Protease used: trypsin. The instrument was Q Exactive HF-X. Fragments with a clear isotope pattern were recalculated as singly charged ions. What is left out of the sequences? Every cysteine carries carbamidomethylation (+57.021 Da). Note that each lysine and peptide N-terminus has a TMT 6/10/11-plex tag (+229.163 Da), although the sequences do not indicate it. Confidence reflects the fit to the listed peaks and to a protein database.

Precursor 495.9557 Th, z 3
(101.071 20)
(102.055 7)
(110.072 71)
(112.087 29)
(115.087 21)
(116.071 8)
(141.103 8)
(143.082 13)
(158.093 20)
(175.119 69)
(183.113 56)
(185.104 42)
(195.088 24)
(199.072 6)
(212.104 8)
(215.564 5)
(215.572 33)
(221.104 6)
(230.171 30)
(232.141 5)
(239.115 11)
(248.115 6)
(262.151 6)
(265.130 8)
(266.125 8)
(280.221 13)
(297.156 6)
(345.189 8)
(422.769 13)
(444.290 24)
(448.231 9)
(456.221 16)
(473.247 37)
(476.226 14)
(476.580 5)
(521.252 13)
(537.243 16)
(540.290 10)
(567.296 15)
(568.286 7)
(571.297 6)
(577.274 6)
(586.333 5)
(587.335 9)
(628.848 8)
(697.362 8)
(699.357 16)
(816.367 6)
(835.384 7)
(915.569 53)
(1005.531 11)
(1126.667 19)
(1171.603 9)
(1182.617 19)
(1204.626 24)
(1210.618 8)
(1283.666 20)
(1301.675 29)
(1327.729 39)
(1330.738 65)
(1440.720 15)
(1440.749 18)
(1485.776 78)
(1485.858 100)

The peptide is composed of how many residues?
Residues: 10.

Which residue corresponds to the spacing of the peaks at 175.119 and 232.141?
gap=57.022; residue=glycine (G); residue mass=57.021

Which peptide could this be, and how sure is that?
#1 KAEGAPNQGR (firm)

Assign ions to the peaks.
[(1485.858, "p"), (175.119, "y1"), (915.569, "b5"), (230.171, "cleaved tag"), (112.087, "imm. R-NH3"), (158.093, "y1-NH3"), (101.071, "imm. Q"), (1126.667, "b7"), (699.357, "y7"), (422.769, "b4++"), (102.055, "imm. E"), (571.297, "y5"), (232.141, "y2")]

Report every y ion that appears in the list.
y1, y2, y5 and y7.

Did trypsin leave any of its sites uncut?
Count: 1. Location: after K1.